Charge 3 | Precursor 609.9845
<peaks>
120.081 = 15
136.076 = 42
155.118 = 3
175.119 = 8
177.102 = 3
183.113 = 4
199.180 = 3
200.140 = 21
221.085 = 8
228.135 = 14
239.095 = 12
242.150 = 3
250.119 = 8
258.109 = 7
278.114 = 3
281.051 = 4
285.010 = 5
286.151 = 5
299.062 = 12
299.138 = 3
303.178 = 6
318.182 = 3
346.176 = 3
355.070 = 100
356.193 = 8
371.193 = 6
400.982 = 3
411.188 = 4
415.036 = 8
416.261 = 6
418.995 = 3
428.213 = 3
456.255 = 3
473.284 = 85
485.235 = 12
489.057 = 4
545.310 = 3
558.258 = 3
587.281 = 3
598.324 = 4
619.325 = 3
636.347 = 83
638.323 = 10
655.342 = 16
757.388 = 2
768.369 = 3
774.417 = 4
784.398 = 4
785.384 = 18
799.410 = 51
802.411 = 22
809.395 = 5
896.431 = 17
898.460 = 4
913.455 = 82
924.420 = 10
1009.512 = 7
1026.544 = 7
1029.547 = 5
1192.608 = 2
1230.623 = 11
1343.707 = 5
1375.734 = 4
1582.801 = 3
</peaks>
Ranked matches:
  NLQELGFINYYGLQR [0.99]
Share of listed intensity explained: 73%; Cleavages seen: 13 of 14; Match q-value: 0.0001; Protein: Pseudouridylate synthase 7 homolog (LOC113495350, A0A7E5VNC8); Residues: 350-364; Protein's organism: Trichoplusia ni
Explained peaks:
120.081,imm F
136.076,imm Y
175.119,y1
200.140,a2
228.135,b2
242.150,internal LQ
250.119,internal NY-CO
258.109,internal QE
278.114,internal NY
286.151,y2-NH3
303.178,y2
318.182,internal LGF
356.193,b3
371.193,internal LQE
416.261,y3
428.213,internal QELG
456.255,y4-NH3
473.284,y4
485.235,b4
598.324,b5
619.325,y5-NH3
636.347,y5
655.342,b6
774.417,a7
784.398,b7-H2O
785.384,b7-NH3
799.410,y6
802.411,b7
896.431,y7-NH3
898.460,b8-NH3
913.455,y7
1009.512,y8-NH3
1026.544,y8
1029.547,b9
1192.608,b10
1230.623,y10
1343.707,y11
1582.801,y13-H2O

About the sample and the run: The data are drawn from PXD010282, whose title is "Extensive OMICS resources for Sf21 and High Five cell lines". Species listed for the study: Spodoptera frugiperda and Trichoplusia ni. The peptides come from proteins digested with trypsin. Charge deconvolution was applied to those fragments whose charge was readable.